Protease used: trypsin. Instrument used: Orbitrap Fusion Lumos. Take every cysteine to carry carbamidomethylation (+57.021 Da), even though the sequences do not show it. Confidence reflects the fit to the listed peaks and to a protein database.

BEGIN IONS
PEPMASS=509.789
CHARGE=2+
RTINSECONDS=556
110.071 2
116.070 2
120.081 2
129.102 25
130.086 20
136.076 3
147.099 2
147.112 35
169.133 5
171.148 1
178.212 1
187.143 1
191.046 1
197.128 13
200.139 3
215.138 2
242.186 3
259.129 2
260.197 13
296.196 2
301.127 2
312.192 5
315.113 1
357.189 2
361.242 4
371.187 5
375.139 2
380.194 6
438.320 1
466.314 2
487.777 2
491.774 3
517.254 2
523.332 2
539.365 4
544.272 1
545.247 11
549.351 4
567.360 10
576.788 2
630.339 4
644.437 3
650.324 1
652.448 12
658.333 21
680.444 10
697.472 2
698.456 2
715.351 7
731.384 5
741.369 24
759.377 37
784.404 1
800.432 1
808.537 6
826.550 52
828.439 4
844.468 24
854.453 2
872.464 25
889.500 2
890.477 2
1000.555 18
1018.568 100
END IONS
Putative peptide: KLCQQTIK (80%)
Measured neutral mass: 1017.563 Da
Identified fragments: 129.102 (y1-18), 130.086 (y1-17), 147.112 (y1), 242.186 (b2), 260.197 (y2), 361.242 (y3), 371.187 (b6-18(2+)), 380.194 (b6(2+)), 630.339 (a5), 658.333 (b5), 731.384 (a6), 741.369 (b6-18), 759.377 (b6), 844.468 (a7), 854.453 (b7-18), 872.464 (b7), 890.477 (y7), 1018.568 (precursor)